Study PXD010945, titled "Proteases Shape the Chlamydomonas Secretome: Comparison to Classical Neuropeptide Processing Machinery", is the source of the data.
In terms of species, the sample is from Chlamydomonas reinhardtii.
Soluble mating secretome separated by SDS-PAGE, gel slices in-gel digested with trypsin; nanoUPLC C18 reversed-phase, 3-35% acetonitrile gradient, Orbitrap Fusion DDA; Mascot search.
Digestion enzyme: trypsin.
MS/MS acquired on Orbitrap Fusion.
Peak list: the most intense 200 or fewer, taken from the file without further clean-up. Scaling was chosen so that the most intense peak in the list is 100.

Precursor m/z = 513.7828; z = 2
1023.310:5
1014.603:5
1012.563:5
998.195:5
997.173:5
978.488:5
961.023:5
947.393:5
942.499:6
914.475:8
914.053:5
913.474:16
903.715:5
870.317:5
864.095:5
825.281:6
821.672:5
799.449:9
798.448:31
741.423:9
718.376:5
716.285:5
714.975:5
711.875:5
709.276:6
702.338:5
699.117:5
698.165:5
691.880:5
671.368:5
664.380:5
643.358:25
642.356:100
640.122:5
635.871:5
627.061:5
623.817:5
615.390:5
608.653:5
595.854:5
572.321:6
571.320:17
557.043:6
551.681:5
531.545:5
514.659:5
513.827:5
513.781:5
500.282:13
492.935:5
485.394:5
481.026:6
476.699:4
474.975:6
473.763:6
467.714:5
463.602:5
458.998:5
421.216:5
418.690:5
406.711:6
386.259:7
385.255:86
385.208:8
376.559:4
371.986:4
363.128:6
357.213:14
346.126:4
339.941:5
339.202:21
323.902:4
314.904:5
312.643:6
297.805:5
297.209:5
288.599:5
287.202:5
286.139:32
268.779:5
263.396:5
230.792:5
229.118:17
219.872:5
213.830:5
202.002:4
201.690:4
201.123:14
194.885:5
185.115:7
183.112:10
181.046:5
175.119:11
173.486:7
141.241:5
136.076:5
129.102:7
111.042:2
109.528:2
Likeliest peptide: LDGVAADPLR
Assignment confidence: very high, 99%
PTMs: none | Intensity explained: 50% | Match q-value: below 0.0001 | Residues the ladder does not order: P8-L9
Interpreted peaks: 175.119 (y1+), 201.123 (a2+), 229.118 (b2+), 286.139 (b3+), 357.213 (a4+), 385.208 (b4+), 385.255 (y3+), 386.259 (y3+ M+1), 500.282 (y4+), 513.781 (prec++), 571.320 (y5+), 572.321 (y5+ M+1), 642.356 (y6+), 643.358 (y6+ M+1), 741.423 (y7+), 798.448 (y8+), 799.449 (y8+ M+1), 913.474 (y9+), 914.475 (y9+ M+1)